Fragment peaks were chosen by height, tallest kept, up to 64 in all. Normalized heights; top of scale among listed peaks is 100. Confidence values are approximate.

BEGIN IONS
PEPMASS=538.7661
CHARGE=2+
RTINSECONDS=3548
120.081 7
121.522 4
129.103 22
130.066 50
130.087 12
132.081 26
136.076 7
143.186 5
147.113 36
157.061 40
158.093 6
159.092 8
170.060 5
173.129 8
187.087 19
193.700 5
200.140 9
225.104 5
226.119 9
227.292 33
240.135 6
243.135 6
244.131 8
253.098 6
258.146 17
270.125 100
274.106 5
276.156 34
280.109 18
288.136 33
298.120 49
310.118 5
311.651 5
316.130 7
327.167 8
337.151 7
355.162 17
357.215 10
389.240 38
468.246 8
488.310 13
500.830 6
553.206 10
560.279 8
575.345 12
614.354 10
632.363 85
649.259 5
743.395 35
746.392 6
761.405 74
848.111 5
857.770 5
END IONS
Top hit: EWEGSVLEK (0.99)
Modified residues: none; Molecular formula: C48H73N11O17; Precursor error: -0.9 ppm; Intensity explained: 53%; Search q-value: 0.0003; Measured neutral mass: 1075.518 Da
Peaks accounted for: 147.113: y_1 +K, 276.156: y_2 +E, 389.240: y_3 +L, 488.310: y_4 +V, 575.345: y_5 +S, 632.363: y_6 +G, 761.405: y_7 +E, 316.130: b_2 +EW, 129.103: y_1-H2O, 130.087: y_1-NH3, 258.146: y_2-H2O, 614.354: y_6-H2O, 743.395: y_7-H2O, 298.120: b_2-H2O, 288.136: a_2, 226.119: int GSV-H2O, 243.135: int LE, 244.131: int GSV, 274.106: int EGS, 357.215: int GSVL, 159.092: W immonium

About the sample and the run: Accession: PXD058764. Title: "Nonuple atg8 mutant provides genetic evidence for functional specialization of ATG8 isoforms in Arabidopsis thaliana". Species: Arabidopsis thaliana. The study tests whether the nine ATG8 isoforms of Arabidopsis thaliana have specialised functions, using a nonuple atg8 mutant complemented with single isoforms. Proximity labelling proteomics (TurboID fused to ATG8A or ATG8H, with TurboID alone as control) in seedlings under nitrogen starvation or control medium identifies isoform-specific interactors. Sample details: strain: Col-0; material: seedlings, 7-day-old; extract: streptavidin pull-down of biotinylated proteins, on-bead trypsin digest. Cleaved with trypsin. Instrument: Orbitrap Exploris 480; fragmentation: HCD.